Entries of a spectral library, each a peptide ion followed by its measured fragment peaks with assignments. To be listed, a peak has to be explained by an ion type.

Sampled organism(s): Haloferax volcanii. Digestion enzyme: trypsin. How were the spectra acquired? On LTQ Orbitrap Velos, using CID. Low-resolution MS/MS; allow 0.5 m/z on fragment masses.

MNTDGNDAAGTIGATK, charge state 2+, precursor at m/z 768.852
(376.34 11) (y4)
(489.39 17) (y5)
(615.38 10) (b6-H2O)
(629.45 15) (y7-H2O)
(647.54 100) (y7)
(648.67 15) (y7+i)
(718.59 58) (y8)
(719.66 33) (y8+i)
(789.78 21) (y9)
(890.58 12) (b9)
(891.74 8) (b9+i)
(904.69 35) (y10)
(905.82 13) (y10+i)
(1018.70 10) (y11)
(1031.52 12) (b11-NH3)
(1075.69 40) (y12)
(1076.80 11) (y12+i)
(1190.87 16) (y13)
(1191.85 9) (y13+i)
(1291.95 11) (y14)
Conf.: confident, 99%